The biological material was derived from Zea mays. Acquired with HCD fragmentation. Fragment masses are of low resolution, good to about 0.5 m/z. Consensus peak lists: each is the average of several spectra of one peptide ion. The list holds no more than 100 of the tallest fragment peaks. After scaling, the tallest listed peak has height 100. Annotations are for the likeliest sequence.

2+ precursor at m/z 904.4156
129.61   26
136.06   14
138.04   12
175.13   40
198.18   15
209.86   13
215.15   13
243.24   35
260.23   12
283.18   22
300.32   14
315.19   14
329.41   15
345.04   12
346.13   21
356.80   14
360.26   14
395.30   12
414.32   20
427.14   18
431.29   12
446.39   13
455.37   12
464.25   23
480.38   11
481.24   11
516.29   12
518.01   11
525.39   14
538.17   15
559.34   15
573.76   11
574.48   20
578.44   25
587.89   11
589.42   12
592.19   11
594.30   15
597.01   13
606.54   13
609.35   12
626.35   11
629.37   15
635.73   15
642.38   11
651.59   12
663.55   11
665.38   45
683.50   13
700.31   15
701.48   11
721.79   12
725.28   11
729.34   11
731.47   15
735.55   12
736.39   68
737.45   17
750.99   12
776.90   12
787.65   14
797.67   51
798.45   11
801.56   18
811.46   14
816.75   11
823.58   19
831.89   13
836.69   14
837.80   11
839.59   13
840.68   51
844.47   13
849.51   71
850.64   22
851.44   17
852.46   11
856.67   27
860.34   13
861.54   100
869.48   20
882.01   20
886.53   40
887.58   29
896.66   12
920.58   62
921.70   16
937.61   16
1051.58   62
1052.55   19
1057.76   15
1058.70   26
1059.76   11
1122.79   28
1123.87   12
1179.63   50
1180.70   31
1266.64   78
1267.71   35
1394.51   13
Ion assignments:
175.13 → y1+ +R
464.25 → y4+ +SSD
578.44 → y5+ +N
665.38 → y6+ +S
736.39 → y7+ +A
849.51 → y8+ +L
920.58 → y9+ +A
1051.58 → y10+ +M
1179.63 → y12+ +GA
1266.64 → y13+ +S
243.24 → b2+ +LE
414.32 → b4+ +NG
629.37 → b6+ +QS
360.26 → y3-NH3+
525.39 → b5-NH3+
215.15 → a2+
729.34 → a8+
737.45 → y7+ 13C
850.64 → y8+ 13C
921.70 → y9+ 13C
1052.55 → y10+ 13C
1180.70 → y12+ 13C
1267.71 → y13+ 13C
Peptide call: LENGQSGAMALASNSSDR
Chance of being right: 0.99
Modified residues: none | Chemical formula: C70H118N24O30S | Explained intensity: 38%